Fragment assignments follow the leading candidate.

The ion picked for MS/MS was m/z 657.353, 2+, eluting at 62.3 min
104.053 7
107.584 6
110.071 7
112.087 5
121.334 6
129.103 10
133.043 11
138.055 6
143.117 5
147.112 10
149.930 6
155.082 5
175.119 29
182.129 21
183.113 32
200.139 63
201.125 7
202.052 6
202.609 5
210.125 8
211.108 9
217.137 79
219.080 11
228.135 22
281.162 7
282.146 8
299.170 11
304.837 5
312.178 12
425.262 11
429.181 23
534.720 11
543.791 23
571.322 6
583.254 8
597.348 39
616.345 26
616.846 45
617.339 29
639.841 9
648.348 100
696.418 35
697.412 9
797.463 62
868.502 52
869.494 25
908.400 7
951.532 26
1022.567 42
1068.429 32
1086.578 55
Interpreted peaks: 175.119 -> y1 | 312.178 -> y2 | 425.262 -> y3 | 597.348 -> y5 | 696.418 -> y6 | 797.463 -> y7 | 868.502 -> y8 | 1086.578 -> y10 | 543.791 -> y10++ | 228.135 -> b2 | 299.170 -> b3 | 210.125 -> b2-H2O | 211.108 -> b2-NH3 | 281.162 -> b3-H2O | 282.146 -> b3-NH3 | 429.181 -> b4-NH3 | 200.139 -> a2 | 648.348 -> precursor-H2O++ | 183.113 -> internal TV-H2O | 201.125 -> internal TV | 219.080 -> internal AM(+15.99) | 104.053 -> imm. M | 110.071 -> imm. H | 112.087 -> imm. R-NH3
Hits: {"QVAM(+15.99)ATVTALHR": "99%"}
Mods: oxidation on M4; Theoretical neutral mass: 1312.6922 Da; Bond coverage: 9 of 11; Species: Homo sapiens

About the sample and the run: Source organism: Homo sapiens. Sample details: method: Q Exactive, LC-MS/MS. The experiment used HCD for fragmentation.